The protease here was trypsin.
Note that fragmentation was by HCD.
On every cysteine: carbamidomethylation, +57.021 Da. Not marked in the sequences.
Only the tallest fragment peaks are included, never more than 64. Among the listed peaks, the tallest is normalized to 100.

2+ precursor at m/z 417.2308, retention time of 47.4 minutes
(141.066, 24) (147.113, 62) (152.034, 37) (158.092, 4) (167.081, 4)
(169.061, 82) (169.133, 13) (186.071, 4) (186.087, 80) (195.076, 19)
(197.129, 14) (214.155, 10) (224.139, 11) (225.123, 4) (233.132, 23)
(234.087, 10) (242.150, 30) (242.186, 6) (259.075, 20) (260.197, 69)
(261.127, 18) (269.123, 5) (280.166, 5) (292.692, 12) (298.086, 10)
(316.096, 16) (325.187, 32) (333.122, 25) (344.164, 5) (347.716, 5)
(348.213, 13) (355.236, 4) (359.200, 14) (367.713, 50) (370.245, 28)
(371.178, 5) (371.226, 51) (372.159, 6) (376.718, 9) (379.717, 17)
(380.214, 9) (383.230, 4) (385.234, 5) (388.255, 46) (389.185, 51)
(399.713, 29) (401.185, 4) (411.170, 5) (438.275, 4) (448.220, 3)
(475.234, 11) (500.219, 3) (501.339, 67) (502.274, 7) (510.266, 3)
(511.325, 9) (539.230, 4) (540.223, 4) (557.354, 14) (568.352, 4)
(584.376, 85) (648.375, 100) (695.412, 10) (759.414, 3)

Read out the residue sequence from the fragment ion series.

The precursor at m/z 417.2308 with charge 2+ has a neutral mass of 832.447 Da.

Stepping through the y ions from the C-terminus, beginning from water plus a proton (19.018):
y1 147.113: +128.095 = K
y2 260.197: +113.084 = L/I
y3 388.255: +128.058 = Q
y4 501.339: +113.084 = L/I
y5 648.375: +147.036 = M(+15.99)
What is left from the last y ion to MH+: 185.08 = a gap that may be A + N, or G + Q (this step gives no order)

b-ion series, N-terminus onward, starting at 1.007 (a proton):
b2 186.087: +185.080 = a gap that may be A + N, or G + Q (this step gives no order)
b3 333.122: +147.035 = M(+15.99)

Putting the steps together: [185.080]M[Oxidation]LQLK. This is not a full sequence. Read L as L or I.

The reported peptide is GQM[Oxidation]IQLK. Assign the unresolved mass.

GQ weighs 185.080, for the gap of 185.080.
The peptide's calculated mass is 832.448 Da.

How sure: 0.99
What each peak is:
147.113	y1
158.092	a2
169.061	b2-17
186.087	b2
214.155	int(IQ-28)
233.132	int(M[Oxidation]I-28)
242.150	int(IQ)
242.186	y2-18
260.197	y2
261.127	int(M[Oxidation]I)
269.123	b3-64
316.096	b3-17
333.122	b3
355.236	int(IQL)
370.245	y3-18
371.226	y3-17
385.234	precursor-64^2+
388.255	y3
389.185	int(QM[Oxidation]I)
501.339	y4
510.266	b5-64
584.376	y5-64
648.375	y5